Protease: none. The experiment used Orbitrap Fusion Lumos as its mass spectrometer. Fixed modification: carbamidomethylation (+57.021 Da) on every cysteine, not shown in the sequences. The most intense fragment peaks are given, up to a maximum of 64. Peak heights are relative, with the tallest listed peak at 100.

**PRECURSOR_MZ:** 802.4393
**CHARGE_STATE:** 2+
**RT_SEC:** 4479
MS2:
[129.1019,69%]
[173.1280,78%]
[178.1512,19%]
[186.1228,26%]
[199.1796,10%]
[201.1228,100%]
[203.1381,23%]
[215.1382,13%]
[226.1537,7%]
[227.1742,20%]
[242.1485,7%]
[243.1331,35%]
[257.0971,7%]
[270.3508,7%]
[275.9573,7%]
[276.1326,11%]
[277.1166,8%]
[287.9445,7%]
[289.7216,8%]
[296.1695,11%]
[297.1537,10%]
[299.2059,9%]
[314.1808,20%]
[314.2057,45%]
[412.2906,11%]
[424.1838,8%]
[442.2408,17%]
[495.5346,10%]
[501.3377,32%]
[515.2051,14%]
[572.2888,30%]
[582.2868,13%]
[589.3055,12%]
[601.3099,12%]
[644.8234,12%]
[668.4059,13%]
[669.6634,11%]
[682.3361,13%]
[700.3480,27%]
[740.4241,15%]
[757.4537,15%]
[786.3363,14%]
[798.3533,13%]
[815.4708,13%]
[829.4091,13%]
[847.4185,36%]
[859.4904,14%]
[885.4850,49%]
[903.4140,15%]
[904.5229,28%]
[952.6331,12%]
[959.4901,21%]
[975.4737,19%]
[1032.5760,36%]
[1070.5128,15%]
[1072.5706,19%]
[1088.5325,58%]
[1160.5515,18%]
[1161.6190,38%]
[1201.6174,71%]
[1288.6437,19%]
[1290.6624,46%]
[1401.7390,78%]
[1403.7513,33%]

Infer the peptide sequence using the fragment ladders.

The uncharged mass of the precursor at m/z 802.4393 (2+) is 1602.864 Da.

In the y series, reading runs from the C-terminus and begins at water plus a proton (19.018):
y2 203.1381: +184.1203 = maybe A + L/I; order not shown
y(n) 501.3377: +298.1996 = residues not identified by this step
y(n) 757.4537: +256.1160 = a mass that would fit Q + Q
y(n) 904.5229: +147.0692 = F
y(n) 1032.5760: +128.0531 = Q
y(n) 1161.6190: +129.0430 = E
y(n) 1290.6624: +129.0434 = E
y(n) 1403.7513: +113.0889 = L/I
Spacing between the final y ion and MH+: 200.12 = maybe L/I + S, or T + V; order not shown

Take a proton (1.007) as the start and read the b series from the N-terminus:
b2 201.1228: +200.1155 = maybe L/I + S, or T + V; order not shown
b3 314.2057: +113.0829 = L/I
b5 572.2888: +258.0831 = a mass that would fit E + E
b6 700.3480: +128.0592 = Q
b7 847.4185: +147.0705 = F
b8 975.4737: +128.0552 = Q
b10 1160.5515: +185.0778 = maybe A + N, or G + Q; order not shown
b11 1288.6437: +128.0922 = K
b12 1401.7390: +113.0953 = L/I
Whole peptide (MH+, less water) minus the last b ion: 184.12 = maybe A + L/I; order not shown

b 975.4737 plus y 501.3377 differs from the neutral mass plus two protons by 128.07 = Q
b 1160.5515 plus y 501.3377 differs from the neutral mass plus two protons by 57.01 = G

Partial sequence: <gap 200.1155>LEEQFQQGKL<gap 184.1203>. Mass does not tell L from I, so L stands for either.

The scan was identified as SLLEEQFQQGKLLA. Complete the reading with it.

The gap of 200.1155 is SL, calculated 200.116.
The gap of 184.1203 is LA, calculated 184.121.
Peptide mass: 1602.862 Da (calculated).

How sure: very high, 99%
Annotated peaks: 203.1381 -> y2 | 501.3377 -> y5 | 757.4537 -> y7 | 904.5229 -> y8 | 1032.5760 -> y9 | 1161.6190 -> y10 | 1290.6624 -> y11 | 1403.7513 -> y12 | 201.1228 -> b2 | 314.2057 -> b3 | 572.2888 -> b5 | 700.3480 -> b6 | 847.4185 -> b7 | 975.4737 -> b8 | 1160.5515 -> b10 | 1288.6437 -> b11 | 644.8234 -> b11 2+ | 1401.7390 -> b12 | 740.4241 -> y7-NH3 | 682.3361 -> b6-H2O | 829.4091 -> b7-H2O | 173.1280 -> a2 | 186.1228 -> internal GK | 199.1796 -> internal LL-CO | 215.1382 -> internal LE-CO | 227.1742 -> internal LL | 243.1331 -> internal LE | 276.1326 -> internal QF | 299.2059 -> internal GKL | 314.1808 -> internal QGK | 412.2906 -> internal GKLL | 442.2408 -> internal QQGK